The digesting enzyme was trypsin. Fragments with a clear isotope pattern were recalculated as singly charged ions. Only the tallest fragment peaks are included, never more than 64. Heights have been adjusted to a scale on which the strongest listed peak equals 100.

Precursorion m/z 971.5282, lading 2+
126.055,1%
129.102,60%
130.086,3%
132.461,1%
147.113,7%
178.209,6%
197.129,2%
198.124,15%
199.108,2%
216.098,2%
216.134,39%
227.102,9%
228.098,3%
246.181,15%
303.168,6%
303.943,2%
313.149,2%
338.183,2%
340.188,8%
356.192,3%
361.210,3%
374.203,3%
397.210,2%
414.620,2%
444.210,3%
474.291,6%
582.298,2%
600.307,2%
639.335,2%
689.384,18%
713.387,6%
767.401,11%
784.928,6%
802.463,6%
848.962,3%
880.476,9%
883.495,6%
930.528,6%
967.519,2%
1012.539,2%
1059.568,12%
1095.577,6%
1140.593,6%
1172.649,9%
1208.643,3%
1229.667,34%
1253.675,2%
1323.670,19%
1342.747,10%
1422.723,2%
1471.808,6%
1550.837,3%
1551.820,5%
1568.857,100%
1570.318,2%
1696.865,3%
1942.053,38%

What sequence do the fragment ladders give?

The neutral mass is 1941.042 Da for the 2+ precursor at m/z 971.5282.

In the y series, reading runs from the C-terminus and begins at water plus a proton (19.018):
y1 147.113: +128.095 = K
y2 246.181: +99.068 = V
y3 361.210: +115.029 = D
y4 474.291: +113.081 = L/I
y6 689.384: +215.093 = a gap that could be N + T, or Q + S
y7 802.463: +113.079 = L/I
y8 930.528: +128.065 = Q
y9 1059.568: +129.040 = E
y10 1172.649: +113.081 = L/I
y11 1229.667: +57.018 = G
y12 1342.747: +113.080 = L/I
y13 1471.808: +129.061 = E
y14 1568.857: +97.049 = P
End of the y ladder to MH+: 373.19 = residues left unassigned

b series from the N-terminal end, starting value H+ (1.007):
b? 374.203: +373.196 = residues left unassigned
b? 600.307: +226.104 = a gap that could be E + P
b? 713.387: +113.080 = L/I
b? 883.495: +170.108 = a gap that could be A + V, or G + L/I
b? 1012.539: +129.044 = E
b? 1140.593: +128.054 = Q
b? 1253.675: +113.082 = L/I
b? 1696.865: +443.190 = residues left unassigned
Gap from the last b ion to MH+ - H2O: 227.17 = a gap that could be K + V

What the steps support is <373.196>PELGLEQL<215.093>LDVK; they leave the rest open. I and L are not distinguished.

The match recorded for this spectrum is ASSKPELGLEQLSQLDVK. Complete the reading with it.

373.196: ASSK, 373.196 by calculation
215.093: SQ, 215.091 by calculation
The whole peptide comes to 1941.042 Da, against 1941.042 measured.

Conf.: 0.99
Annotation: 1568.857 y_14, 129.102 y_1-H2O, 216.134 internal SK, 1942.053 prec, 1229.667 y_11, 1323.670 b_13-NH3, 689.384 y_6, 246.181 y_2, 198.124 internal SK-H2O, 1059.568 y_9, 1342.747 y_12, 227.102 internal PE, 1172.649 y_10, 340.188 internal PEL, 147.113 y_1, 930.528 y_8, 1140.593 b_11, 802.463 y_7, 713.387 b_7, 883.495 b_9, 303.168 internal SSK, 784.928 y_14^2+, 474.291 y_4, 1471.808 y_13, 1551.820 y_14-NH3, 361.210 y_3, 356.192 b_4-H2O, 1550.837 y_14-H2O, 848.962 y_15^2+, 444.210 internal SQLD, 130.086 y_1-NH3, 374.203 b_4, 228.098 b_3-H2O, 1696.865 b_16, 639.335 internal PELGLE, 1012.539 b_10, 199.108 internal PE-CO, 1253.675 b_12, 397.210 internal PELG, 582.298 b_6-H2O, 600.307 b_6, 216.098 internal SQ